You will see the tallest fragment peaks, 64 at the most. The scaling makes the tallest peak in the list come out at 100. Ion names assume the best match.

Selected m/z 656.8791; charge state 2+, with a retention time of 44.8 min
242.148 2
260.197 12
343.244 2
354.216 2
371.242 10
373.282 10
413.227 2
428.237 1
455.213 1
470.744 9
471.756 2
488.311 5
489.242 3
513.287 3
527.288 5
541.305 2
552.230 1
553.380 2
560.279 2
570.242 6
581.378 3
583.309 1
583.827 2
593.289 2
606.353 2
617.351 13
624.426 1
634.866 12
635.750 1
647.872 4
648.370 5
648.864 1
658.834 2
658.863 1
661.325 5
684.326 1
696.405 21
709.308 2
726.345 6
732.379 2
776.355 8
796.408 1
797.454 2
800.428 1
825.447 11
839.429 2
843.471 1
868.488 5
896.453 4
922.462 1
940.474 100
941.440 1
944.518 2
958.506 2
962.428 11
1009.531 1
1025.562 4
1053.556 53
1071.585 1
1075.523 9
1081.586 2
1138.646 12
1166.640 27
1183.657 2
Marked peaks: y2 (260.197), y3 (373.282), y4 (488.311), y5 (617.351), y6 (732.379), y8++ (471.756), y10++ (606.353), b3 (371.242), b5 (581.378), b6 (696.405), b7 (825.447), b7++ (413.227), b8 (940.474), b8++ (470.744), b9 (1053.556), b9++ (527.288), b10 (1166.640), b10++ (583.827), y9-NH3 (1081.586), y9-NH3++ (541.305), b3-NH3 (354.216), b8-H2O (922.462), a3 (343.244), a5 (553.380), a7 (797.454), a9 (1025.562), a10 (1138.646), precursor-H2O++ (647.872), precursor-NH3++ (648.370), internal-PLDE (455.213), internal-PLDED (570.242)
Sequence: TLRPLDEDIIK 99%
Modified residues: none
Chemical formula: C58H101N15O19
Theoretical neutral mass: 1311.7398 Da
Precursor mass error: +2.9 ppm
Matched intensity: 77%
Bond coverage: 8 of 10
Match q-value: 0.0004

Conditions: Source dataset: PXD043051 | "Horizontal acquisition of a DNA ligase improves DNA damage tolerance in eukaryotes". The sample originates from Adineta vaga. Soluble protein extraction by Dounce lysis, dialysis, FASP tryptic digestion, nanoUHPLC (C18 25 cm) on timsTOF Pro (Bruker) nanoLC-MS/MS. Experimental condition: material: whole animal soluble protein extract. Proteins were subjected to digestion with trypsin. What were the spectra measured on? timsTOF Pro.